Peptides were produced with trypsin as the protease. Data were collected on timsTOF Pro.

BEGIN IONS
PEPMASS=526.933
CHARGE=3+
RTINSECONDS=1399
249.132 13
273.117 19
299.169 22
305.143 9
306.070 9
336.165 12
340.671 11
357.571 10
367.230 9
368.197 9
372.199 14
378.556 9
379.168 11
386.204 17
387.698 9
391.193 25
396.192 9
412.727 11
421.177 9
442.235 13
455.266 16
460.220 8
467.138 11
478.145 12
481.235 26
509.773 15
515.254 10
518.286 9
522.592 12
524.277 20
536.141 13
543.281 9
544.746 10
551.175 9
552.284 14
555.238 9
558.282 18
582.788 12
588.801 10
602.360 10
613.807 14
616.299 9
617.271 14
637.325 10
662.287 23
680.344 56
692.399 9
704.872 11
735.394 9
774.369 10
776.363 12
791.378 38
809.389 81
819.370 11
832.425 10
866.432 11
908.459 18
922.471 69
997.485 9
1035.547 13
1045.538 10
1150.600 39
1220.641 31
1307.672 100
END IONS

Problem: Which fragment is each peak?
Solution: {"y4": 442.235, "y5 +T": 543.281, "y6 +H": 680.344, "y6^2": 340.671, "y7 +E": 809.389, "y8 +I": 922.471, "y9 +L": 1035.547, "y9^2": 518.286, "y11 +AN": 1220.641, "y12 +S": 1307.672, "y7-H2O": 791.378, "y7-H2O^2": 396.192, "y9-NH3^2": 509.773, "int. SAN": 273.117, "int. ANL": 299.169, "int. SANL": 386.204, "int. IEHT": 481.235}

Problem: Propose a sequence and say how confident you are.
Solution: GDVSANLIEHTASHK - 99%

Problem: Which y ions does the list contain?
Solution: y4, y5, y6, y7, y8, y9, y11 and y12.

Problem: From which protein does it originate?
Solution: LOW QUALITY PROTEIN: apolipoprotein Bb, tandem duplicate 1 (apobb.1, A0A6P6RLQ1, Carassius auratus), residues 1571 to 1585.